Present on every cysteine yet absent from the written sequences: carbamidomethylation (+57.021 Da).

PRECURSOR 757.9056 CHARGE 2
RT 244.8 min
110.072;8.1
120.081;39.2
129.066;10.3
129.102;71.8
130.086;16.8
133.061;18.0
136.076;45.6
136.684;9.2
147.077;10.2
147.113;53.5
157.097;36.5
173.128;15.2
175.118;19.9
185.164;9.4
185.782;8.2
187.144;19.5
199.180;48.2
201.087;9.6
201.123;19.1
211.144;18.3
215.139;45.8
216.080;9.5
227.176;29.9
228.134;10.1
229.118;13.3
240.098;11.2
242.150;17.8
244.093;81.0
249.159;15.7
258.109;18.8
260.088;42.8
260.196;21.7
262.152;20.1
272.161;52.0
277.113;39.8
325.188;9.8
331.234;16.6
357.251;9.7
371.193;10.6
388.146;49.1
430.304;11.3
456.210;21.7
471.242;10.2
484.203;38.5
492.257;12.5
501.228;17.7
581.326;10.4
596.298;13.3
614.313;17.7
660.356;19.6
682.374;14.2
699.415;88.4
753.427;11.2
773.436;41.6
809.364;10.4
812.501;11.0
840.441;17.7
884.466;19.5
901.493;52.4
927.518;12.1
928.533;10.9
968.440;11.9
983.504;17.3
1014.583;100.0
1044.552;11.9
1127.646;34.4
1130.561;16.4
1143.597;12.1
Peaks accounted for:
y1: 147.11
y2: 260.20
y3: 331.23
y4: 430.30
y6: 660.36
y7: 773.44
y8: 901.49
y9: 1014.58
b3: 260.09
b4: 388.15
b5: 501.23
b6: 614.31
y1-H2O: 129.10
y1-NH3: 130.09
y8-NH3: 884.47
b5-NH3: 484.20
b6-H2O: 596.30
Sequence: SGDQLLQIDDVALK
Estimated probability: 0.99
Mods: none
Chemical formula: C65H111N17O24
Explained intensity: 36%
Bond coverage: 10 of 13
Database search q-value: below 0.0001
Protein: PDZ domain-containing protein (TRIADDRAFT_27973, B3S1C8)
Measured neutral mass: 1513.797 Da
Order taken from the database: S1-D3

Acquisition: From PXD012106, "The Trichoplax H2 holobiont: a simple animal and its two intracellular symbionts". The sample is from Trichoplax sp. H2. Conditions of this sample: material: whole animals. The enzyme used for digestion was trypsin. Recorded with HCD fragmentation (instrument: Q Exactive).